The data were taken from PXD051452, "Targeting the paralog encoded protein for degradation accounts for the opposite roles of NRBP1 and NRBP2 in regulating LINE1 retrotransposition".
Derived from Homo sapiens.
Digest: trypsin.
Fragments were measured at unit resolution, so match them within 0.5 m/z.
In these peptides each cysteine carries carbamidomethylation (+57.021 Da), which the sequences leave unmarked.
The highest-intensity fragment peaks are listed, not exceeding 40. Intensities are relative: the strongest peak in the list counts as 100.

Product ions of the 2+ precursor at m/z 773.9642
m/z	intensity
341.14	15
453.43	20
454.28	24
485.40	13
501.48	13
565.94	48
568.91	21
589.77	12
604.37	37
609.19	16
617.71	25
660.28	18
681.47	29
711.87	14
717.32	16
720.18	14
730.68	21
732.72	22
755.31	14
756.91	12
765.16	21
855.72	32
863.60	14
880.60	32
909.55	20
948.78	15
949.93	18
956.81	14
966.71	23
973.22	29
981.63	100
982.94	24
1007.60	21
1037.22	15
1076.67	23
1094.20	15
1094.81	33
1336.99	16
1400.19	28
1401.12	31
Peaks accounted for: b4 (453.43), y4 (501.48), y10++ (604.37), p-H2O++ (765.16), y7-NH3 (863.60), y7 (880.60), b8 (909.55), y8 (981.63), y9-H2O (1076.67), y9 (1094.81), y11 (1336.99), b12 (1401.12)
ID: [Delta:H(2)C(2)]-IAELLTELHQLIK
Match probability: 55%